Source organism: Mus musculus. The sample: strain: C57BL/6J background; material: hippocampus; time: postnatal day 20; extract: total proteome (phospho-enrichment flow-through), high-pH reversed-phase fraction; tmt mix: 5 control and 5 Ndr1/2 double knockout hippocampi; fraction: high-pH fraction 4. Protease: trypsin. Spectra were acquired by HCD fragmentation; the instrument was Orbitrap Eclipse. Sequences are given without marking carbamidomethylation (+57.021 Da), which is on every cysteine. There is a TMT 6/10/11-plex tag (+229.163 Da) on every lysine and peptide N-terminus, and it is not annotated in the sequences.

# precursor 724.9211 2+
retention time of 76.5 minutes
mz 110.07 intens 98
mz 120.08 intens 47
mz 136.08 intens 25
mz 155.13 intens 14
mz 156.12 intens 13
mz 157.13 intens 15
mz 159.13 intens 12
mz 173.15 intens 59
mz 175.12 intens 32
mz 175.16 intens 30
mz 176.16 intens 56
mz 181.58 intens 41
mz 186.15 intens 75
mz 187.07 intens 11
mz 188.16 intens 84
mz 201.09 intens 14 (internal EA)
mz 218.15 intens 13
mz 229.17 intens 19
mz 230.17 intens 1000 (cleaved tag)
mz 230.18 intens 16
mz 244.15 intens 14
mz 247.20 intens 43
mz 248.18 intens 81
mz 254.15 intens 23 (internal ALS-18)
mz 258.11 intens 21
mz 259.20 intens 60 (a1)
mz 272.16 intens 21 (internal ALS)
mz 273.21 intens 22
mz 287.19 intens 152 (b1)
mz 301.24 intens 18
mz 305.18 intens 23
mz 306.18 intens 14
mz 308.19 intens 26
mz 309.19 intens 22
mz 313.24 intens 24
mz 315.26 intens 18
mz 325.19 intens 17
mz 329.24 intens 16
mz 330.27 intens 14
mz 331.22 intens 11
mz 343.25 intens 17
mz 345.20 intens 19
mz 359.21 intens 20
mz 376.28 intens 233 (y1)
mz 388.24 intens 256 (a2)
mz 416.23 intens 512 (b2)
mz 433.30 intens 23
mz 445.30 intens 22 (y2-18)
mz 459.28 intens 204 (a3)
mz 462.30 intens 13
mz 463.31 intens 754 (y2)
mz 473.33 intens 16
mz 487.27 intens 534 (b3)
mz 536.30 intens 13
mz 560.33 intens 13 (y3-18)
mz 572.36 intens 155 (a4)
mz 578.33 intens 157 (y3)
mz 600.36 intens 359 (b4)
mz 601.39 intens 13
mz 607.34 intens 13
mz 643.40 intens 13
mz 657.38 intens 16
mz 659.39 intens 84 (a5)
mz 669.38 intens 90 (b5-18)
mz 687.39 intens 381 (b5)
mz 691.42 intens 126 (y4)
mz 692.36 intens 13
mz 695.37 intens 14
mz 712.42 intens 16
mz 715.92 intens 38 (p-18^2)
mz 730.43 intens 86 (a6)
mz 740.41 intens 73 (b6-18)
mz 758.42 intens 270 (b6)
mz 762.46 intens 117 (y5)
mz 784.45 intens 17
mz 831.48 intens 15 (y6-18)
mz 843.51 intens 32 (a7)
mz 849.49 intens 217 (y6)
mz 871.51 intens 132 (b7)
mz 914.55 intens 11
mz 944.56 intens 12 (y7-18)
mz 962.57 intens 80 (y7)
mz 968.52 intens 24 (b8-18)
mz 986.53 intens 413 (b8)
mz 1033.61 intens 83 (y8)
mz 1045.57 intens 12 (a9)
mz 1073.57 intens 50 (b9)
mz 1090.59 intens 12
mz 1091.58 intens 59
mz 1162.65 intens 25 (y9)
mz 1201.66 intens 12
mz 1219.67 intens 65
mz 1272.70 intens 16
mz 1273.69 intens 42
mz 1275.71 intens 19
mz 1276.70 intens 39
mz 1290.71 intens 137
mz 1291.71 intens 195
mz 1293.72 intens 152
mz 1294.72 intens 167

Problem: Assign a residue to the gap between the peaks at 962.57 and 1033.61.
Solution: Subtraction gives 71.04, which matches the residue mass of alanine (A) (71.04).

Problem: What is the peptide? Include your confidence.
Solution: GEALSALDSK
Match confidence: confident

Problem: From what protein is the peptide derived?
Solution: Vesicle-trafficking protein SEC22b (Sec22b, O08547), residues 160 to 169.

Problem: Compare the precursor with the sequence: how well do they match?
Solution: Error in ppm: -0.8 (calculated m/z 724.9217).